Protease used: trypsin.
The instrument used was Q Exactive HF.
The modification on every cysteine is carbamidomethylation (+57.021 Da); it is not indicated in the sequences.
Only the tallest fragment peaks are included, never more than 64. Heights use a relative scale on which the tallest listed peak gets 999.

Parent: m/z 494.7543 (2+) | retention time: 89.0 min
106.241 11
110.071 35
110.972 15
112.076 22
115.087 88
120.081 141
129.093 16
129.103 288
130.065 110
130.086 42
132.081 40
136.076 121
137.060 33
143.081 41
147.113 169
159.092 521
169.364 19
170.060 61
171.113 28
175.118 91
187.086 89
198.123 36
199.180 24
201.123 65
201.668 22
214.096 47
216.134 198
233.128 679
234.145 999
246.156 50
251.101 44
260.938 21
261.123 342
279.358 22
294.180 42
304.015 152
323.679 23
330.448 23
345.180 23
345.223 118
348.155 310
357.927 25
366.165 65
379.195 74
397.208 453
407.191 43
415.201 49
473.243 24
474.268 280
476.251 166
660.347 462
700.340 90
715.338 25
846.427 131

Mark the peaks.
175.12 y1, 246.16 y2, 345.22 y3, 474.27 y4, 660.35 y5, 846.43 y6, 143.08 b2, 415.20 y6-NH3++, 115.09 a2, 159.09 imm. W

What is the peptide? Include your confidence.
AAWWEVAR
Certainty: high, 99%

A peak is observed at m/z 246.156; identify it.
The signal at m/z 246.156 corresponds to y2, namely the last 2 residues (AR), charge 1+.

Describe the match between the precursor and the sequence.
m/z (calc) = 494.7536; error = +1.4 ppm.

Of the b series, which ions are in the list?
b2.

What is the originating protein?
Beta-lactamase domain-containing protein (HCBAA847_0183, A0AAI8QG91), residues 63 to 70.